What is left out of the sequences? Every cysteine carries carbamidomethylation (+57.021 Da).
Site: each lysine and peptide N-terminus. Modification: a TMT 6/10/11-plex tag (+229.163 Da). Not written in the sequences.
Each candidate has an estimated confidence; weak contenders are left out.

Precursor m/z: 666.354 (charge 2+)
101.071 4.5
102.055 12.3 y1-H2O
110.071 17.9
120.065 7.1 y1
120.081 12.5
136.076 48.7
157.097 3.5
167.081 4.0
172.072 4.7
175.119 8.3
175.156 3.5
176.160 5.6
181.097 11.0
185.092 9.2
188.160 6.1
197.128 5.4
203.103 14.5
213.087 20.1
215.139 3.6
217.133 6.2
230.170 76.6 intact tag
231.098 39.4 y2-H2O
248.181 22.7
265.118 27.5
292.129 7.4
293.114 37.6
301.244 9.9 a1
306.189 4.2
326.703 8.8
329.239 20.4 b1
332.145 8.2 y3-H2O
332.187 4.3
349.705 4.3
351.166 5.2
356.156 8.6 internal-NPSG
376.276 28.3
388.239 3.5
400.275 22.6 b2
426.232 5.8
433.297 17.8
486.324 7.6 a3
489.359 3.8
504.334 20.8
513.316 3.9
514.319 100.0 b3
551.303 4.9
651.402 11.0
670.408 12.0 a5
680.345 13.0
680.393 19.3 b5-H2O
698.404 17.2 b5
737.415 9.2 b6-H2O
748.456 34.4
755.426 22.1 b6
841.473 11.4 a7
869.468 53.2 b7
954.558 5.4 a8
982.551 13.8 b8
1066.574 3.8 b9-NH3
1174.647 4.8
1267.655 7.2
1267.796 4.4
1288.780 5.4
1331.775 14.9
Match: VANPSGNLTET
Match probability: 99%
Monoisotopic mass: 1330.6931 Da
Bonds covered: 8 of 10
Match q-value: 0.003
Protein match: Filamin-A (FLNA, P21333)
Location: 1297-1307
Taxon: Homo sapiens
Precursor neutral mass: 1330.693 Da
Specificity: one end was not made by the enzyme

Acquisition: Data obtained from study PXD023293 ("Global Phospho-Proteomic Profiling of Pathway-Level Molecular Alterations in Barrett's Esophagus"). The material is from Homo sapiens. Sample conditions: material: esophageal biopsy; multiplexed: Barrett's esophagus, paired adjacent normal and non-Barrett's control biopsies. The digest was prepared with trypsin. The spectra were recorded on Q Exactive HF-X. The software merged each recognised isotope cluster into one peak at charge 1.